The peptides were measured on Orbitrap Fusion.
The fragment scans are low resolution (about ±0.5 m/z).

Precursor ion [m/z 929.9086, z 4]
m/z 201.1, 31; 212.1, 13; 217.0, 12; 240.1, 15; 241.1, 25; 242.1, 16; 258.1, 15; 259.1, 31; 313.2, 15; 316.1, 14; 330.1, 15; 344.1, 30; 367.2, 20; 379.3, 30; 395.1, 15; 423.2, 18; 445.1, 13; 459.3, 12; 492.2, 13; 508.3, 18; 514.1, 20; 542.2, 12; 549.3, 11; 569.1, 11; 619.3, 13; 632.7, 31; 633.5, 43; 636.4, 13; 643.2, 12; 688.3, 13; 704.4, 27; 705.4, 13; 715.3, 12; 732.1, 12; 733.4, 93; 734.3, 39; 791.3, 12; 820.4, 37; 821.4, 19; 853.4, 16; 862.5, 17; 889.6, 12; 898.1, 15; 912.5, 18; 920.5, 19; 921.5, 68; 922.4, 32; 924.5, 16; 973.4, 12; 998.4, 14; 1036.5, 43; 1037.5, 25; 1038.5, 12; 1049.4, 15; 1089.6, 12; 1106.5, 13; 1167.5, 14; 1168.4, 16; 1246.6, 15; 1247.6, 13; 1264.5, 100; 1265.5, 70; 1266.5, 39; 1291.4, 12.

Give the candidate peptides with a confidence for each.
1. IK(+8)EEPVSEEGEEDEEQEAEEEPMDTSPSGLHSK(+8), probability 0.99

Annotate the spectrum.
y4	492.2
y5	549.3
y6	636.4
y7	733.4
y7++	367.2
y8	820.4
y9	921.5
y10	1036.5
y11	1167.5
y12	1264.5
b4	508.3
b6	704.4
b8	920.5
b9	1049.4
b10	1106.5
b17++	998.4
y6-NH3	619.3
b16-H2O++	924.5
y3 or b3	379.3
b6 M+1	705.4
y7 M+1	734.3
y8 M+1	821.4
y9 M+1	922.4
y10 M+1	1037.5
y12 M+1	1265.5

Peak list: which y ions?
y4, y5, y6, y7, y8, y9, y10, y11 and y12.